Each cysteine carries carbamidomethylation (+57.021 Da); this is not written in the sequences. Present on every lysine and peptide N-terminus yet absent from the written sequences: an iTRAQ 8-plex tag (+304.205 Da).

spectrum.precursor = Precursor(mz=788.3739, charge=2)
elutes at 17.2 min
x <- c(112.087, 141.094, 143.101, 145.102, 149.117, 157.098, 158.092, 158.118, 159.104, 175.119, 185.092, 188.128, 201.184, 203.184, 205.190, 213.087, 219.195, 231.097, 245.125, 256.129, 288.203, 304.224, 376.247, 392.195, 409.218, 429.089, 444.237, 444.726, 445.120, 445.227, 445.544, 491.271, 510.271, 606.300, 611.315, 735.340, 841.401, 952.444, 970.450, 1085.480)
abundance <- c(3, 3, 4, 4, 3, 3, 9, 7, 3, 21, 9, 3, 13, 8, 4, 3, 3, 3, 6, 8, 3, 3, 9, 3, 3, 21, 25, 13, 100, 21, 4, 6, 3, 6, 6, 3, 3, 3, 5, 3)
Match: ADDETETTFSR [confident, 99%]
PTMs: only the fixed ones
Chemical formula: C58[13C]7H102N17[15N]O27
Monoisotopic mass: 1574.7367 Da
Cleavages seen: 8 of 10
Precursor neutral mass: 1574.733 Da
Order not fixed by the main ion series: T5-E6, F9-S10
Fragment annotation:
y1: 175.119
b1: 376.247
y1-NH3: 158.092
y5: 611.315
y2-NH3: 245.125
b2: 491.271
b3: 606.300
y8: 970.450
y9: 1085.480
y7: 841.401
y3-NH3: 392.195
b4: 735.340
y4: 510.271
y8-H2O: 952.444
Imm-R-NH3: 112.087
y3: 409.218

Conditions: The sample was sourced from Rattus rattus. Sample details: material: INS-1E insulinoma cells; strain: INS-1E. Digestion: trypsin. Data were collected with HCD fragmentation on LTQ Orbitrap Velos.